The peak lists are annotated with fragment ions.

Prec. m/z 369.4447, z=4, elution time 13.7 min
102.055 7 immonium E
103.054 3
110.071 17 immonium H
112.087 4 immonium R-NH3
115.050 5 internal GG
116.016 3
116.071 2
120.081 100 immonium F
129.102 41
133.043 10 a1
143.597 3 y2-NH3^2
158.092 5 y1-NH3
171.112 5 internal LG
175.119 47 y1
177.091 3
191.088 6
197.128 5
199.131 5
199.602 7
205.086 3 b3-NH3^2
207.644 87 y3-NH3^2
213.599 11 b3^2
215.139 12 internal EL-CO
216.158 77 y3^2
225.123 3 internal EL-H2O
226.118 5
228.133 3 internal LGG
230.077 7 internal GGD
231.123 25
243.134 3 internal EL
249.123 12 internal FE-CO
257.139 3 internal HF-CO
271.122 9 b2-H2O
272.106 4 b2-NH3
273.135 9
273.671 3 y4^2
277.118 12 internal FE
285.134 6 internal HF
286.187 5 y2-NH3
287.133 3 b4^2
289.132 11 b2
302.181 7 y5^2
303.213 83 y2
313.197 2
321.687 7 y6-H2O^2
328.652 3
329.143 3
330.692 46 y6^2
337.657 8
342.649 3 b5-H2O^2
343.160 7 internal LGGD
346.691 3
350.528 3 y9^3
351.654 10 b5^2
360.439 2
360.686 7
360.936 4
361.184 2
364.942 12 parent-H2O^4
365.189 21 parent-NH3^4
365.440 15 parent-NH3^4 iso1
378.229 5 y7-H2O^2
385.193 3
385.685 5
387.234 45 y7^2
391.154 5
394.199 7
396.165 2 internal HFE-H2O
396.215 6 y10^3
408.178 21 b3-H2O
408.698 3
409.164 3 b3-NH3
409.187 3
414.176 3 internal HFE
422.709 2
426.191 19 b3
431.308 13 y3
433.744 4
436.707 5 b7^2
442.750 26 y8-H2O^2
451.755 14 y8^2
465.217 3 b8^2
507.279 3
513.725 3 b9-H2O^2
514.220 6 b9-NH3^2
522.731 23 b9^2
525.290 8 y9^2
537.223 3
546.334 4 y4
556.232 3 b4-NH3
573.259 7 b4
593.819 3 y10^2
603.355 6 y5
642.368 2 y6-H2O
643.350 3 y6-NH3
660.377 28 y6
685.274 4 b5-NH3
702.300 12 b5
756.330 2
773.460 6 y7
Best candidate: C(cam)KHFELGGDKKR
Chance of being right: 0.98
Calculated mass: 1473.7511 Da; Precursor error: -0.9 ppm; Bond coverage: 10 of 11

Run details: Derived from Homo sapiens. Conditions of this sample: strain: HEK293T; material: cells. The digesting enzyme was trypsin. Peptides were fragmented with HCD.